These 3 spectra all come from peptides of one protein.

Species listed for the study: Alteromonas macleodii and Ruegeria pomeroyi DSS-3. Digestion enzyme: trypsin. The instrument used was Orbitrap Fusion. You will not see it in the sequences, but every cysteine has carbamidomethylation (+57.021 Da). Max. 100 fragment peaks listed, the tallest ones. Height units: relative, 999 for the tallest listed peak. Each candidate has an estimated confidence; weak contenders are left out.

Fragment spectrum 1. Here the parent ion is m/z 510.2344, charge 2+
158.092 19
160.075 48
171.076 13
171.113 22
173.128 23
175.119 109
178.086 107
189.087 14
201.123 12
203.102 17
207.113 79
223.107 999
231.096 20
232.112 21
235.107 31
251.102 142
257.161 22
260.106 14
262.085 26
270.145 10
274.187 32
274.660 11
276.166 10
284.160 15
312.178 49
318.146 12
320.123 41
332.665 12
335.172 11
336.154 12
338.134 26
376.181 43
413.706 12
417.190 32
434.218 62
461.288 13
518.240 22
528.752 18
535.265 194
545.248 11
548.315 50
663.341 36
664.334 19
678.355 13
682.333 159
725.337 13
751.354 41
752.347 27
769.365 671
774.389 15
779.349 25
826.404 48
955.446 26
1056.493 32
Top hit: SYSFTCVR (prob. 0.99)
Peak assignments: 223.107: a(2) | 769.365: y(6) | 535.265: y(4) | 682.333: y(5) | 251.102: b(2) | 175.119: y(1) | 207.113: int(SF-CO) | 434.218: y(3) | 376.181: y(6)-H2O²⁺ | 320.123: b(3)-H2O | 751.354: y(6)-H2O | 274.187: y(2) | 417.190: y(3)-NH3 | 235.107: int(SF) | 338.134: b(3) | 262.085: int(TC) | 518.240: y(4)-NH3 | 257.161: y(2)-NH3 | 232.112: int(CV-CO) | 158.092: y(1)-NH3 | 260.106: int(CV) | 336.154: int(SFT) | 332.665: y(5)-H2O²⁺ | 318.146: int(SFT-H2O)

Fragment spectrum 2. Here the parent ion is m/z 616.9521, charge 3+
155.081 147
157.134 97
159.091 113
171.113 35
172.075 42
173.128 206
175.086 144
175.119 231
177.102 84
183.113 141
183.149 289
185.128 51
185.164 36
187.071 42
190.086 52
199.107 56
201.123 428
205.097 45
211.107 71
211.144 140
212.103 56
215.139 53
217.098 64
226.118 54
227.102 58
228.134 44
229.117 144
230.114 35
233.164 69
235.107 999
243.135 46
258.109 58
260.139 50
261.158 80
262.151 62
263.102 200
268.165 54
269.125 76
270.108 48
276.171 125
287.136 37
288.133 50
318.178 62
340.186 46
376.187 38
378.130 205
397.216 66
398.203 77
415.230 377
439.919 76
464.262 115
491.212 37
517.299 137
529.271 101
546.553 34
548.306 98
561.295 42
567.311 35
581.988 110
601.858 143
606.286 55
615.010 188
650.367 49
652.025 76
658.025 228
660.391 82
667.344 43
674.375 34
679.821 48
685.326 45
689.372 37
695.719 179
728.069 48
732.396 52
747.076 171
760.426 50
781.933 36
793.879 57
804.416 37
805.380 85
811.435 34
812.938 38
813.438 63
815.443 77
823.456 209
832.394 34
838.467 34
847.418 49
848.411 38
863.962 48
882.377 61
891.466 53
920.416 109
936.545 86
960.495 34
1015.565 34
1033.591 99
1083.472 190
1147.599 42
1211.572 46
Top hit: DFDLFKYDFENPGNK (prob. 0.99)
Peak assignments: 235.107: a(2) | 415.230: y(4) | 378.130: b(3) | 263.102: b(2) | 1083.472: y(9) | 920.416: y(8) | 529.271: y(5) | 805.380: y(7) | 261.158: y(2) | 398.203: y(4)-NH3 | 269.125: int(NPG) | 397.216: y(4)-H2O | 318.178: y(3) | 793.879: y(13)²⁺ | 606.286: y(10)²⁺ | 679.821: y(11)²⁺ | 1211.572: y(10) | 376.187: int(FDL) | 491.212: b(4)
Likely co-fragmented peptide: SIPLYSLLAEK/2 at m/z 617.36, with 201.123: b(2) | 660.391: y(6) | 823.456: y(7) | 936.545: y(8) | 1033.591: y(9)

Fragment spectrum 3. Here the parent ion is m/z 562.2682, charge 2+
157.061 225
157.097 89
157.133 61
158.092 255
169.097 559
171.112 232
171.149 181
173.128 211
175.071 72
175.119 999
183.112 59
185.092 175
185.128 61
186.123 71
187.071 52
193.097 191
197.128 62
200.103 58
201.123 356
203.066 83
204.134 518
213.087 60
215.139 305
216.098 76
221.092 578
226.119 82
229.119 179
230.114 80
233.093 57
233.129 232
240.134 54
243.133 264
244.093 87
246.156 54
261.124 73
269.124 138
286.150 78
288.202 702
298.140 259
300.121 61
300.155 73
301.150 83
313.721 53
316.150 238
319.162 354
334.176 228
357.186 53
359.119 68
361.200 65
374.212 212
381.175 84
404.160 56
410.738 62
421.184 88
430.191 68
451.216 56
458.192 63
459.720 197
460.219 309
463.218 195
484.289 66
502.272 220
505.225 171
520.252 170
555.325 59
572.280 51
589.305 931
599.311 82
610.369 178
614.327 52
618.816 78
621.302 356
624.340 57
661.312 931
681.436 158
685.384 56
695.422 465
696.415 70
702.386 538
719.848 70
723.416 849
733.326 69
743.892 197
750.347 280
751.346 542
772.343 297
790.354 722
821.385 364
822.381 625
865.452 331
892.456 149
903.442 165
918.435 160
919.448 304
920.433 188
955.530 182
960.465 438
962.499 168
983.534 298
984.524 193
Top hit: YGIEVGGEDGK (prob. 0.99)
Peak assignments: 661.312: y(7) | 790.354: y(8) | 221.092: b(2) | 204.134: y(2) | 960.465: y(10) | 319.162: y(3) | 772.343: y(8)-H2O | 334.176: b(3) | 463.218: b(4) | 193.097: a(2) | 505.225: y(5) | 903.442: y(9) | 244.093: int(GGE) | 301.150: y(3)-H2O | 300.155: int(GIE) | 186.123: y(2)-H2O | 430.191: y(4)-H2O | 359.119: int(GGED)
Likely co-fragmented peptide: VVERAPAPYLSQAQR/3 at m/z 562.31, with 175.119: y(1) | 374.212: y(3) | 484.289: b(4) | 502.272: y(4) | 555.325: b(5) | 589.305: y(5) | 702.386: y(6) | 723.416: b(7) | 865.452: y(7) | 962.499: y(8) | 983.534: b(9)

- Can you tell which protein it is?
  Sulfotransferase family protein (SPO3318, Q5LN94, Ruegeria pomeroyi).

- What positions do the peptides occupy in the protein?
  SYSFTCVR (72-79), YGIEVGGEDGK (115-125), DFDLFKYDFENPGNK (241-255).

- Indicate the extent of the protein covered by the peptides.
  34 of 272 amino acid residues (12%).